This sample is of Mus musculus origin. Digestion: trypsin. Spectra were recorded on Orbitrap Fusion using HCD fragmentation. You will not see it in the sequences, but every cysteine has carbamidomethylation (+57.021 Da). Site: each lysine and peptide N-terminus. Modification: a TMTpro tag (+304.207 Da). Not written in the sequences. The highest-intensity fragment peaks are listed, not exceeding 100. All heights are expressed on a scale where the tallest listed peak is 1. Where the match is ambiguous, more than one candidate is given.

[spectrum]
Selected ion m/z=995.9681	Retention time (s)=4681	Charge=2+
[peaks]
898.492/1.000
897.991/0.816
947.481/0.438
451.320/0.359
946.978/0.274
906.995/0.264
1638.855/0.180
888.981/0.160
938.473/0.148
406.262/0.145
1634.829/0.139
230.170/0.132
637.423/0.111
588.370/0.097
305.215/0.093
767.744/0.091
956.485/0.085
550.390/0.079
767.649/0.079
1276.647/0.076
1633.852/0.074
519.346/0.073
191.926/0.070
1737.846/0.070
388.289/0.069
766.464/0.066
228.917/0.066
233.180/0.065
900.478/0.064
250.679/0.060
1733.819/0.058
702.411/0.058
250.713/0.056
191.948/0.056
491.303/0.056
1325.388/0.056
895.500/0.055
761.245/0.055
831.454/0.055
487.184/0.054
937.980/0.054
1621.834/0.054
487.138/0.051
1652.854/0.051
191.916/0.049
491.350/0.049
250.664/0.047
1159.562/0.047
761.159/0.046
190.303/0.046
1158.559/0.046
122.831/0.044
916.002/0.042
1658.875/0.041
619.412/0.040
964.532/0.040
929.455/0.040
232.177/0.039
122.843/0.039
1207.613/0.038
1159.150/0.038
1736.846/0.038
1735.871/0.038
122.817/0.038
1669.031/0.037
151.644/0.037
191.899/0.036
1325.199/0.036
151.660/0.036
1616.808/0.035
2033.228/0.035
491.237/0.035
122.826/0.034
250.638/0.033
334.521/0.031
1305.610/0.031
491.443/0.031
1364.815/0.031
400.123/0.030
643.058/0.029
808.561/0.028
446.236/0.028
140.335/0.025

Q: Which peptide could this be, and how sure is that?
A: TLS[Phospho]NES[Phospho]EESVK
Conf.: 99%

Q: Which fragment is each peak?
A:
305.215,tag ion
406.262,b1
451.320,y1
491.350,a2
519.346,b2
550.390,y2
588.370,b3-H3PO4
619.412,y3-H2O
637.423,y3
702.411,b4-H3PO4
766.464,y4
831.454,b5-H3PO4
895.500,y5
946.978,parent-H3PO4++
947.481,parent-H3PO4++ M+1
964.532,y6-H3PO4
1207.613,y8-H3PO4

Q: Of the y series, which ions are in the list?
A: y1, y2, y3, y4 and y5.